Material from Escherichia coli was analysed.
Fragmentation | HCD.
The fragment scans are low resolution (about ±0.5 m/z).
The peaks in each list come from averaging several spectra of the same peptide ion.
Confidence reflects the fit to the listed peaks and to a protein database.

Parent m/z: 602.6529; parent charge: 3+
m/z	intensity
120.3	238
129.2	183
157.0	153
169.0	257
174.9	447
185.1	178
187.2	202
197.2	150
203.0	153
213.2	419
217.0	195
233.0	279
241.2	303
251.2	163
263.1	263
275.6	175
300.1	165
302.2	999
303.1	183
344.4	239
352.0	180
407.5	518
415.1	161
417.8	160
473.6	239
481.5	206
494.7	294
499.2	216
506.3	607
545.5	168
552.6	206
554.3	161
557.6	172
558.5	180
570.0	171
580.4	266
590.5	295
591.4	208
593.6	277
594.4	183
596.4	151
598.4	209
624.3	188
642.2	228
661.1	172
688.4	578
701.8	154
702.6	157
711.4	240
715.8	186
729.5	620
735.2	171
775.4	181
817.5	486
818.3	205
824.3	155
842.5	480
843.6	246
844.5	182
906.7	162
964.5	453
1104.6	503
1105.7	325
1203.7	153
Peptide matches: {"LFHTVMLFDVPVMTR": 0.99}
Formula: C84H132N20O20S2 | Bond coverage: 8 of 14 | Source protein: Cell division protein ZapE (zapE, P64612) | Position in protein: 294-308
Assigned peaks: 506.3 [y4]; 302.2 [y5++]; 352.0 [y6++]; 817.5 [y7]; 964.5 [y8]; 499.2 [b4]; 598.4 [b5]; 729.5 [b6]; 842.5 [b7]; 1104.6 [b9]; 1203.7 [b10]; 580.4 [b5-H2O]; 711.4 [b6-H2O]; 593.6 [b10-H2O++]; 818.3 [y7 isotope]; 843.6 [b7 isotope]; 1105.7 [b9 isotope]